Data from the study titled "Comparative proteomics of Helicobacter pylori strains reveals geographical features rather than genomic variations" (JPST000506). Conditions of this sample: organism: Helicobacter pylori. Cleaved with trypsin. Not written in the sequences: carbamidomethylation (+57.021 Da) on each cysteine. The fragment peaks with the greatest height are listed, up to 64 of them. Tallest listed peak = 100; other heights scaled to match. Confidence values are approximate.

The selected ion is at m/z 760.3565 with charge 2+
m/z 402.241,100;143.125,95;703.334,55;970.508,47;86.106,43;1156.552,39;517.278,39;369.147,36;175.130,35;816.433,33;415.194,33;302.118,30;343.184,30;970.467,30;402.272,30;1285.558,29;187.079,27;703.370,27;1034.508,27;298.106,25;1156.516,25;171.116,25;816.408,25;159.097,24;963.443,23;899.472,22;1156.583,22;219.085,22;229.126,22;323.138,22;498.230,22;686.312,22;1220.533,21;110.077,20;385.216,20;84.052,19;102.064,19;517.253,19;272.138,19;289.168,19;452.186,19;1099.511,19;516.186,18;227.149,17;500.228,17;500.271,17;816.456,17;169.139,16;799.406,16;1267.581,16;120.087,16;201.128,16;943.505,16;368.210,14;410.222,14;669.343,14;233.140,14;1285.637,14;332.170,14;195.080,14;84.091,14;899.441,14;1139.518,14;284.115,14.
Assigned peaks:
171.116: b2
272.138: y2-NH3
289.168: y2
332.170: int(AM(+15.99)L)
385.216: y3-NH3
402.241: y3
415.194: int(LWD)
500.228: y4-NH3
517.278: y4
686.312: y5-NH3
703.370: y5
799.406: y6-NH3
816.433: y6
899.472: y7-CH4SO
963.443: y7
970.508: y8-CH4SO
1034.508: y8
1156.583: y10-CH4SO
1220.533: y10
Candidate peptides:
1. GIEGEAM(+15.99)LWDLNR, 99%
Molecular formula: C65H102N18O22S; Theoretical neutral mass: 1518.7137 Da; Intensity explained: 34%; Bonds covered: 9 of 12; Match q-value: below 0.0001; Observed mass: 1518.698 Da; Residues whose order the peaks leave open: G1-I2, G4-E5, N12-R13